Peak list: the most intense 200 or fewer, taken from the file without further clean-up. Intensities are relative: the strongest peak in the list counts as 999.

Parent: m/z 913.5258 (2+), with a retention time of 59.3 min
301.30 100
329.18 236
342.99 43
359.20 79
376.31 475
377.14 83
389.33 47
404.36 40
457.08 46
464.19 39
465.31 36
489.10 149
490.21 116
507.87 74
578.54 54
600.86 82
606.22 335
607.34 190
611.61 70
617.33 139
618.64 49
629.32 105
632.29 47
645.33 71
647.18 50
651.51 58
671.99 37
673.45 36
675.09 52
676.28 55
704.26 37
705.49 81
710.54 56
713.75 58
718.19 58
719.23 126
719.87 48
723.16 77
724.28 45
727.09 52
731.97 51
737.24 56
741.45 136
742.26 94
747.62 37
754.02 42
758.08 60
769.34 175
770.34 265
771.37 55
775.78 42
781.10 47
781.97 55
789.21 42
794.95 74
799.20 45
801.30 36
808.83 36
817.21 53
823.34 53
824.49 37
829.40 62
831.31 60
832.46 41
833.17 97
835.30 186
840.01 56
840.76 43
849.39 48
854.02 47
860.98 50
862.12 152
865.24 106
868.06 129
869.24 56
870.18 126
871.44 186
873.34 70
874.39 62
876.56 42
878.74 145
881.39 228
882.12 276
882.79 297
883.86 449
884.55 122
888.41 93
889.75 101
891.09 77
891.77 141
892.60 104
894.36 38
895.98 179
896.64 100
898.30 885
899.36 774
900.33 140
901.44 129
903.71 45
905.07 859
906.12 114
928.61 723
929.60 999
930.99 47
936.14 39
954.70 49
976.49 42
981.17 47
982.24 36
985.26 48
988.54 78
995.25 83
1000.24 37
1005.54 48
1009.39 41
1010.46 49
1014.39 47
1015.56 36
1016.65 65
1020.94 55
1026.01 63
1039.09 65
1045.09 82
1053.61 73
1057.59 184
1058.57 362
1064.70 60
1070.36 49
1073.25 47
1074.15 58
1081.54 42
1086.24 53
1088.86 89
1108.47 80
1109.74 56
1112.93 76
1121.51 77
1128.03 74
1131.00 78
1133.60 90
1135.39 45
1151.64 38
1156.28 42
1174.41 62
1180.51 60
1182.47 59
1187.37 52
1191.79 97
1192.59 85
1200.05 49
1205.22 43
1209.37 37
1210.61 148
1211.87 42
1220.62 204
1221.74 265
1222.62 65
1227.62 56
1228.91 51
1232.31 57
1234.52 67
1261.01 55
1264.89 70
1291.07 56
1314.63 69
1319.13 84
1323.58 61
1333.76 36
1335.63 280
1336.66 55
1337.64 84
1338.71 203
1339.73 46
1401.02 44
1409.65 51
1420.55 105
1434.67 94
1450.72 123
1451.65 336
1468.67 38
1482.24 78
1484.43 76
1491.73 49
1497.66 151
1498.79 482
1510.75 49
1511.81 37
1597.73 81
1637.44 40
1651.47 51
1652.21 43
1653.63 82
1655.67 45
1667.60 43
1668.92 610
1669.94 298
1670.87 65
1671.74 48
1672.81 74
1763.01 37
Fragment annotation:
y(1)+ +K[+229.1629]	376.31
y(2)+ +L	489.10
y(3)+ +Q	617.33
y(6)+ +PLT	928.61
y(7)+ +E	1057.59
y(8)+ +Y	1220.62
y(10)+ +YN	1497.66
b(1)+ +[+229.1629]-V	329.18
b(3)+ +YN	606.22
b(4)+ +Y	769.34
b(5)+ +E	898.30
b(6)+ +P	995.25
b(7)+ +L	1108.47
b(9)+ +TQ	1337.64
b(10)+ +L	1450.72
y(1)-NH3+	359.20
b(5)-NH3+	881.39
a(1)+	301.30
a(2)+	464.19
a(4)+	741.45
y(1)+ iso1	377.14
Matches:
1) [+229.1629]-VYNYEPLTQLK[+229.1629] | 0.99
Modifications: a TMT 6/10/11-plex tag on the N-terminus and a TMT 6/10/11-plex tag on K11
Molecular formula: C80[13C]8H138N16[15N]2O23
Theoretical neutral mass: 1825.0391 Da
Precursor error: -1.1 ppm
Backbone bonds with an ion: 9 of 10
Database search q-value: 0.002
Taxon: Homo sapiens
Measured neutral mass: 1825.037 Da
Order not fixed by the main ion series: Y2-N3

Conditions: The sample analysed here came from Homo sapiens. Sample details: material: nuclear lysate; extract: streptavidin enrichment of biotin-tagged chromatin proteins. Digestion of the proteins employed trypsin. Which instrument and fragmentation? LTQ Orbitrap and CID. Fragment m/z values are accurate only to about 0.5.